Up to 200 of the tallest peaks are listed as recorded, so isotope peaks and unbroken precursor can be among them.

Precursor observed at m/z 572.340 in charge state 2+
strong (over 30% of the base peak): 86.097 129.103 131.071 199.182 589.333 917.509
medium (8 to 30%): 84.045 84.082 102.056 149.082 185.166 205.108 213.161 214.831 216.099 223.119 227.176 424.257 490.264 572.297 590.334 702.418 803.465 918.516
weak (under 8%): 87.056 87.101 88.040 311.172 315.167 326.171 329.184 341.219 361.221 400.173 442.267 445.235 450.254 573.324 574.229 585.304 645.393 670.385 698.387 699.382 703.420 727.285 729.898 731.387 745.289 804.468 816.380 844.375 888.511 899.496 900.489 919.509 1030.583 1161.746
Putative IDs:
1. LLNTIVEVSR 0.99
Formula: C50H90N14O16
Theoretical neutral mass: 1142.6659 Da
Intensity explained: 68%
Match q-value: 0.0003
Source protein: Erythrocyte membrane-associated antigen (PF3D7_0703500, Q8IC35)
Taxon: Plasmodium falciparum
Measured neutral mass: 1142.665 Da
Order not shown by the fragments: V8-R10
Fragment annotation: {"84.045": "immonium E-H2O", "86.097": "immonium L/I", "87.056": "immonium N", "87.101": "immonium L/I+i", "102.056": "immonium E", "185.166": "internal-IV-CO", "199.182": "a2", "213.161": "internal-IV", "216.099": "internal-NT", "227.176": "b2", "311.172": "internal-LNT-H2O", "329.184": "internal-LNT", "341.219": "b3", "361.221": "y3", "424.257": "b4-H2O", "442.267": "b4", "450.254": "y8-H2O^2", "490.264": "y4", "589.333": "y5", "590.334": "y5+i", "702.418": "y6", "703.420": "y6+i", "803.465": "y7", "804.468": "y7+i", "899.496": "y8-H2O", "900.489": "y8-NH3", "917.509": "y8", "918.516": "y8+i"}

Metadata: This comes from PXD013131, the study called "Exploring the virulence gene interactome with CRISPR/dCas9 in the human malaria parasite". Sampled organism(s): Plasmodium falciparum 3D7. Sample details: strain: 3D7. Enzymatic digestion was performed using trypsin. Instrument and fragmentation method: Q Exactive HF-X, HCD.